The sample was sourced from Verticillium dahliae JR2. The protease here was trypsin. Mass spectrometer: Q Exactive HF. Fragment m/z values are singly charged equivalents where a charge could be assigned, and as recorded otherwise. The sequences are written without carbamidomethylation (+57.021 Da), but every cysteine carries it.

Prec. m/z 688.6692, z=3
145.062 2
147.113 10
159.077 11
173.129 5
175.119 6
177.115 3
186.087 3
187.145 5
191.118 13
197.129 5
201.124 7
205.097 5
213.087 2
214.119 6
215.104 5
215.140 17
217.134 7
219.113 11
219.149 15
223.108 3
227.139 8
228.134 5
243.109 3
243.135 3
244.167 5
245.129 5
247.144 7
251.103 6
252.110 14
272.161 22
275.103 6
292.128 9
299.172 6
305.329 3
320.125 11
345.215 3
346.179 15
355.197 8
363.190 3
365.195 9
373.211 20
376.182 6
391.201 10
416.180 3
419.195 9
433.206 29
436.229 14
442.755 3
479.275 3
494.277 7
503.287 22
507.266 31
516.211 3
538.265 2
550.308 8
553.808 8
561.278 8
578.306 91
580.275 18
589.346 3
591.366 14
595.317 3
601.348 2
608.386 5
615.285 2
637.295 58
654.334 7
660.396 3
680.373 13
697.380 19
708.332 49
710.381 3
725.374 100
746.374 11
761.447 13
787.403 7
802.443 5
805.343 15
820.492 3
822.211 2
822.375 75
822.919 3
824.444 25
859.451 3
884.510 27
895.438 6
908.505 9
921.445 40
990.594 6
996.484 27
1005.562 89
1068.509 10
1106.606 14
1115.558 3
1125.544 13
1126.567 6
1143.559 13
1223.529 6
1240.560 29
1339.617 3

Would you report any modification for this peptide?
Yes. Mods: deamidation on N9.

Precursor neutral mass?
First m/z − 1.00728, then × 3: 2062.986 Da.

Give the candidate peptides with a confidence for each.
HNLAAAFVN[Deamidated]GFVNAGFGNDK [near certain, 98%]

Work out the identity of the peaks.
ion	m/z
y1	147.113
y3	376.182
y4	433.206
y5	580.275
y6	637.295
y7	708.332
y8	822.375
y9	921.445
y10	1068.509
y11	1125.544
y12	1240.560
y13	1339.617
b2	252.110
b3	365.195
b4	436.229
b5	507.266
b6	578.306
b7	725.374
b7++	363.190
b8	824.444
b10	996.484
b11	1143.559
y4-NH3	416.180
y8-NH3	805.343
y12-NH3	1223.529
b5-H2O++	245.129
b6-NH3	561.278
a5	479.275
a6	550.308
a7	697.380
a11	1115.558
int. NA	186.087
int. AF-CO	191.118
int. GF	205.097
int. VN	214.119
int. VN[Deamidated]	215.104
int. AF	219.113
int. FV-CO	219.149
int. NL	228.134
int. NAG	243.109
int. FV	247.144
int. NLA	299.172
int. N[Deamidated]GF	320.125
int. FVN[Deamidated]G	419.195

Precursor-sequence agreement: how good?
theoretical_mz=688.6693; error=-0.2 ppm.

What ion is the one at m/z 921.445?
m/z 921.445, ion y9, the last 9 residues (VNAGFGNDK), charge 1+.

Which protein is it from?
26S proteasome regulatory subunit RPN1 (BJF96_g8535, A0AA44WAS4), residues 371 to 390 (shared; other genes: 1).